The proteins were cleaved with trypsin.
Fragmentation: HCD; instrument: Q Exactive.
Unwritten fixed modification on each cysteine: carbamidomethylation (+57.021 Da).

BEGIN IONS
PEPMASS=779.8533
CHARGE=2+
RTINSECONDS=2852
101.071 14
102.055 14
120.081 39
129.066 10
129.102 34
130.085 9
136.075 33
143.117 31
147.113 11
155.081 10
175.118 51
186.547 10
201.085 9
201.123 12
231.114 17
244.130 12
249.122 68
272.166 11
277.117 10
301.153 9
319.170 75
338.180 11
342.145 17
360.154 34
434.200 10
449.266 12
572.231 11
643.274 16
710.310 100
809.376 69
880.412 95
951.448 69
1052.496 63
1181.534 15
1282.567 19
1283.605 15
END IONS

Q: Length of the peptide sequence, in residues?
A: Length: 14 residues.

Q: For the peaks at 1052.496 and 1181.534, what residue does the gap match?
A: Gap of 129.038 observed, consistent with residue mass 129.043 for glutamate (E).

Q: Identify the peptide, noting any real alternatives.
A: EFTETAAVFEDGSR (0.99)

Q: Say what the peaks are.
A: {"a1": 102.055, "immonium F": 120.081, "y1": 175.118, "int TAA": 244.130, "a2": 249.122, "b2": 277.117, "y3": 319.170, "b3-18": 360.154, "y4": 434.200, "y6": 710.310, "y7": 809.376, "y8": 880.412, "y9": 951.448, "y10": 1052.496, "y11": 1181.534}

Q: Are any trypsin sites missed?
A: It has none.